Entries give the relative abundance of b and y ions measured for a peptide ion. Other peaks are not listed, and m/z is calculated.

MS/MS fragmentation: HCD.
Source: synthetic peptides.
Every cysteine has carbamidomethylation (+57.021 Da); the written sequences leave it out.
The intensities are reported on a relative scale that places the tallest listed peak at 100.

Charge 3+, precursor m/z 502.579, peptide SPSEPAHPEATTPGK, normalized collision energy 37
147.113  19 y(1)
185.092  39 b(2)
204.134  22 y(2)
272.124  6 b(3)
301.187  100 y(3)
400.711  28 y(8)^2
401.167  3 b(4)
402.235  11 y(4)
469.241  22 y(9)^2
502.228  3 b(10)^2
503.282  6 y(5)
504.759  2 y(10)^2
553.285  40 y(11)^2
569.257  3 b(6)
574.320  17 y(6)
617.807  2 y(12)^2
661.323  18 y(13)^2
703.362  12 y(7)
706.315  2 b(7)
709.849  1 y(14)^2
800.415  60 y(8)
937.474  6 y(9)
1003.448  6 b(10)
1008.511  3 y(10)
1105.564  6 y(11)

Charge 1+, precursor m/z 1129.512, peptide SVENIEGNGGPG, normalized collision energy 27
173.092  90 y(2)
187.108  15 b(2)
230.114  16 y(3)
287.135  17 y(4)
316.150  14 b(3)
401.178  14 y(5)
430.193  80 b(4)
458.199  63 y(6)
543.277  100 b(5)
587.242  93 y(7)
672.320  51 b(6)
700.326  27 y(8)
729.341  24 b(7)
814.369  18 y(9)
843.384  29 b(8)
900.406  63 b(9)
943.412  13 y(10)
957.427  52 b(10)

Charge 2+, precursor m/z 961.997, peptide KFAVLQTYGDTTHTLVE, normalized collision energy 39
148.060  32 y(1)
247.129  44 y(2)
276.171  56 b(2)
347.208  96 b(3)
446.276  100 b(4)
559.360  56 b(5)
598.320  36 y(5)
687.419  28 b(6)
731.870  8 b(13)^2
782.394  12 b(14)^2
788.466  24 b(7)
951.530  8 b(8)
972.463  20 y(9)
1008.551  8 b(9)
1123.578  20 b(10)
1224.626  8 b(11)
1325.674  16 b(12)

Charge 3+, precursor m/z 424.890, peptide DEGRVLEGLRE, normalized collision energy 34
148.060  4 y(1)
229.603  2 b(4)^2
245.077  7 b(2)
304.162  5 y(2)
417.246  3 y(3)
458.199  10 b(4)
474.267  37 y(4)
486.285  2 y(8)^2
514.796  100 y(9)^2
557.268  8 b(5)
579.317  10 y(10)^2
603.310  24 y(5)
670.352  3 b(6)
716.394  4 y(6)
815.462  2 y(7)

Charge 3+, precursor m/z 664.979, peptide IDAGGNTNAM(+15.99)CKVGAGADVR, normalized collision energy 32
175.119  8 y(1)
195.111  2 y(3)^2
229.118  70 b(2)
274.187  100 y(2)
300.155  7 b(3)
357.177  2 b(4)
389.214  3 y(3)
414.198  1 b(5)
460.251  1 y(4)
516.766  3 y(10)^2
517.273  17 y(5)
528.241  2 b(6)
588.310  9 y(6)
590.284  8 y(11)^2
625.803  9 y(12)^2
645.331  58 y(7)
682.824  15 y(13)^2
733.348  18 y(14)^2
744.400  25 y(8)
790.369  8 y(15)^2
814.369  2 b(9)
818.880  14 y(16)^2
847.391  34 y(17)^2
882.909  40 y(18)^2
940.423  35 y(19)^2
1032.526  8 y(10)
1179.561  3 y(11)
1250.598  4 y(12)
1364.641  3 y(13)

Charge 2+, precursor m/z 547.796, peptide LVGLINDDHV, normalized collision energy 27
118.086  5 y(1)
213.160  31 b(2)
255.145  5 y(2)
270.181  16 b(3)
356.667  2 y(6)^2
370.172  2 y(3)
383.265  9 b(4)
441.719  2 y(8)^2
485.199  2 y(4)
491.254  9 y(9)^2
599.242  17 y(5)
712.326  26 y(6)
825.410  4 y(7)
882.432  100 y(8)
981.500  5 y(9)

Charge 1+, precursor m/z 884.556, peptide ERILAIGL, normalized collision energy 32
189.123  3 y(2)
286.151  36 b(2)
302.207  4 y(3)
399.235  18 b(3)
486.329  4 y(5)
512.319  19 b(4)
583.356  34 b(5)
696.440  30 b(6)
753.462  30 b(7)
755.514  100 y(7)

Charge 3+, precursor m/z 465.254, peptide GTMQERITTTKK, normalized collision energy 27
147.113  5 y(1)
159.076  11 b(2)
275.208  1 y(2)
424.272  3 y(7)^2
477.303  4 y(4)
488.793  15 y(8)^2
552.822  52 y(9)^2
578.351  5 y(5)
618.342  100 y(10)^2
624.324  2 b(11)^2
691.435  1 y(6)
703.319  2 b(6)

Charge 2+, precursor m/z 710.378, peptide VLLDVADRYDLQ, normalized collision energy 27
213.160  100 b(2)
326.244  14 b(3)
441.271  7 b(4)
490.246  5 y(8)^2
604.301  4 y(10)^2
979.484  22 y(8)
1094.511  49 y(9)
1207.595  65 y(10)
1320.679  5 y(11)

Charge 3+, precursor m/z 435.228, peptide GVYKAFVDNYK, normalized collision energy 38
147.113  67 y(1)
157.097  38 b(2)
310.176  87 y(2)
320.160  9 b(3)
424.219  73 y(3)
448.255  2 b(4)
492.761  11 y(8)^2
519.293  27 b(5)
539.246  100 y(4)
638.314  51 y(5)
666.361  11 b(6)
785.383  42 y(6)
856.420  78 y(7)
984.515  4 y(8)

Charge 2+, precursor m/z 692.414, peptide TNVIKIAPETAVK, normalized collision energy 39
147.113  100 y(1)
216.098  92 b(2)
246.181  35 y(2)
315.166  83 b(3)
317.218  23 y(3)
418.266  34 y(4)
419.263  12 b(8)^2
428.250  26 b(4)
478.792  8 y(9)^2
556.345  7 b(5)
644.361  90 y(6)
669.429  23 b(6)
715.398  51 y(7)
740.466  29 b(7)
828.483  40 y(8)
956.578  35 y(9)
966.562  10 b(9)
1067.609  4 b(10)
1069.662  19 y(10)
1138.647  7 b(11)

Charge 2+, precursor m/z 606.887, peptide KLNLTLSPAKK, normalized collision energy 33
147.113  90 y(1)
242.186  30 b(2)
275.208  27 y(2)
356.229  10 b(3)
443.298  60 y(4)
469.313  13 b(4)
486.298  13 y(9)^2
530.330  33 y(5)
542.840  20 y(10)^2
570.361  10 b(5)
643.414  27 y(6)
683.445  17 b(6)
744.461  70 y(7)
770.477  33 b(7)
857.545  33 y(8)
938.567  50 b(9)
971.588  100 y(9)
1066.662  23 b(10)
1084.672  50 y(10)